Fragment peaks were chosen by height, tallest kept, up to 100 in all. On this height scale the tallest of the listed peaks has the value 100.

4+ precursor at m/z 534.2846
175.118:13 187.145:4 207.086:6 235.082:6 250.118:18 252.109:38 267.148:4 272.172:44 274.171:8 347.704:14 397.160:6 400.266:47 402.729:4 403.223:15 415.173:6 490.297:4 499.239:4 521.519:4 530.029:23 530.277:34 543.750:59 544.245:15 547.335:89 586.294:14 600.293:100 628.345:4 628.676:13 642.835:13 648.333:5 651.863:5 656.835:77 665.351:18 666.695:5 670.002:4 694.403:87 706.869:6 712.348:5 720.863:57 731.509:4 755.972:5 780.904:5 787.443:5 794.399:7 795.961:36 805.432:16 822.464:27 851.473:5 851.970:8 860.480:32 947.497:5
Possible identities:
1. HNYEGTLRDLLQFFKPR: confident
Modified residues: none; Error: -1.2 ppm; Explained intensity: 84%; Protein: Ubiquitin carboxyl-terminal hydrolase 7 (Usp7, Q6A4J8); Location: 856-872; Order not fixed by the main ion series: H1-N2, G5-D9
Interpreted peaks: y1 at 175.12, y2 at 272.17, y3 at 400.27, y4 at 547.34, y4^2+ at 274.17, y5 at 694.40, y5^2+ at 347.70, y6 at 822.46, y13^2+ at 795.96, y14^2+ at 860.48, y15^3+ at 628.35, b2 at 252.11, b3 at 415.17, b9^2+ at 543.75, b10^2+ at 600.29, b11^2+ at 656.84, b12^2+ at 720.86, b13^2+ at 794.40, y6-NH3 at 805.43, y6-NH3^2+ at 403.22, y10-NH3^2+ at 651.86, y13-NH3^2+ at 787.44, y14-H2O^2+ at 851.47, y14-NH3^2+ at 851.97, b2-NH3 at 235.08, b3-H2O at 397.16, b12-NH3^2+ at 712.35, p-NH3^4+ at 530.03, p-NH3^4+ iso1 at 530.28

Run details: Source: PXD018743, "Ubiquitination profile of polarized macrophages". In terms of species, the sample is from Mus musculus. Conditions of this sample: material: macrophages; treatment: lipopolysaccharide; extract: K-ε-GG ubiquitin remnant peptide enrichment. Protease: trypsin. These are HCD spectra acquired on Q Exactive.